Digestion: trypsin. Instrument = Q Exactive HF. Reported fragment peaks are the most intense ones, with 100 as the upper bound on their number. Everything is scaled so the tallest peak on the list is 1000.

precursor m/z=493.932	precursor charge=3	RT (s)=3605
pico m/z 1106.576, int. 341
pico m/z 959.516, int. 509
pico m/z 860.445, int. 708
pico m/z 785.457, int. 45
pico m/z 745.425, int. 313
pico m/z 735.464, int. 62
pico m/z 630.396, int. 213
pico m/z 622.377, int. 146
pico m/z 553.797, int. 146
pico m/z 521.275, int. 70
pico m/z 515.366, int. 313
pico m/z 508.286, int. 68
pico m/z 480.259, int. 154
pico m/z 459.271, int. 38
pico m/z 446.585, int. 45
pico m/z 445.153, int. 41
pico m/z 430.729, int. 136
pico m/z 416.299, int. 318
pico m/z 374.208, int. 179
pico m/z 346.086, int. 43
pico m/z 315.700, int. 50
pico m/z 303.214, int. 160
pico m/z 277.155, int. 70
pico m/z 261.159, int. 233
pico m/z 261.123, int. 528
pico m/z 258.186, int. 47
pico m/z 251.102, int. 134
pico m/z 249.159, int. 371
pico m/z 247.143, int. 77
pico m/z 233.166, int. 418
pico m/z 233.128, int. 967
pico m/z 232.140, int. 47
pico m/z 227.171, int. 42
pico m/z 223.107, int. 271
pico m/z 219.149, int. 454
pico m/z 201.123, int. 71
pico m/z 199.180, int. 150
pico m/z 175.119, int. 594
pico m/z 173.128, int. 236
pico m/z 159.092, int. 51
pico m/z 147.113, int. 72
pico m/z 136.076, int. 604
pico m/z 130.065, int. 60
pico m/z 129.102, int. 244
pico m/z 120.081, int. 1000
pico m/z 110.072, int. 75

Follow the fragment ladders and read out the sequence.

Given a precursor m/z of 493.932 and a charge of 3+, the neutral mass equals 1478.774 Da.

The y ladder begins at 19.018 (water plus a proton) and is read from the C-terminus:
y1 175.119: +156.101 = R
y2 303.214: +128.095 = K
y3 416.299: +113.085 = L/I
y4 515.366: +99.067 = V
y5 630.396: +115.030 = D
y6 745.425: +115.029 = D
y7 860.445: +115.020 = D
y8 959.516: +99.071 = V
y9 1106.576: +147.060 = F
Beyond the last y ion, up to the whole peptide (MH+): 373.21 = an unresolved gap

Stepping through the b ions from the N-terminus, beginning from a proton (1.007):
b2 261.123: +260.116 = a gap (could be L/I + M(+15.99), or P + Y, in either order)
b3 374.208: +113.085 = L/I
b4 521.275: +147.067 = F

That gives {260.116}LFVDDDVLKR; these steps do not settle the rest. L is written for L/I.

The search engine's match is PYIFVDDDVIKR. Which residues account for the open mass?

260.116 = PY (calculated 260.116)
Its calculated mass is 1478.777 Da, and the precursor gives 1478.774.

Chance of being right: 99%
Matched peaks: 120.08 Imm-F | 233.13 a2 | 860.45 y7 | 136.08 Imm-Y | 175.12 y1 | 261.12 b2 | 959.52 y8 | 219.15 internal-FV-CO | 233.17 internal-IF-CO | 249.16 internal-YI-CO | 1106.58 y9 | 416.30 y3 | 745.43 y6 | 515.37 y4 | 261.16 internal-IF | 630.40 y5 | 374.21 b3 | 303.21 y2 | 480.26 y8 2+ | 553.80 y9 2+ | 430.73 y7 2+ | 247.14 internal-FV | 277.16 internal-YI | 521.28 b4 | 315.70 y5 2+ | 258.19 y4 2+ | 346.09 internal-DDD | 445.15 internal-VDDD